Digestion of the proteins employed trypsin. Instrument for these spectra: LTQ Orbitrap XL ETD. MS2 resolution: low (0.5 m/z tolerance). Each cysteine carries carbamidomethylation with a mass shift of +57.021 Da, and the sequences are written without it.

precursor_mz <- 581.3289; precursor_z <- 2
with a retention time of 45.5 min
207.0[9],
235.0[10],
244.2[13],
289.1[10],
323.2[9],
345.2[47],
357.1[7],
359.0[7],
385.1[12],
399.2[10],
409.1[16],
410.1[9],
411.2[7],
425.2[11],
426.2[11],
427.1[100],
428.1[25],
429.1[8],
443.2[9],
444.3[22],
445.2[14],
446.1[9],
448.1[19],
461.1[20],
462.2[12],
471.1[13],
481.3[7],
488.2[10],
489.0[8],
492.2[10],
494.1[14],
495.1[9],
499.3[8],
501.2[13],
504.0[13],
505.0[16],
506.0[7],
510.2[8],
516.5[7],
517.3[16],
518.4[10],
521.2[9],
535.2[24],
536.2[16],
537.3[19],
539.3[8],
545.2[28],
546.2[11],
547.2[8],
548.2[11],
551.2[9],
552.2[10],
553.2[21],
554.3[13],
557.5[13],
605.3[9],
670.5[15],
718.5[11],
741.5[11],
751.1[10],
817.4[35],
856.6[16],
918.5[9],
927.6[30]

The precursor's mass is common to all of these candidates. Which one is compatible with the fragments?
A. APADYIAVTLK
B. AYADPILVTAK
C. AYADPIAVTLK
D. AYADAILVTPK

D fits best. Matches among the b and y ions: 4 for A, 8 for B, 8 for C and 16 for D.

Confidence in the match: confident, 99%
Matched peaks:
* 207.0 = a2
* 235.0 = b2
* 244.2 = y2
* 345.2 = y3
* 444.3 = y4
* 492.2 = b5
* 557.5 = y5
* 605.3 = b6
* 670.5 = y6
* 718.5 = b7
* 741.5 = y7
* 817.4 = b8
* 856.6 = y8
* 918.5 = b9
* 927.6 = y9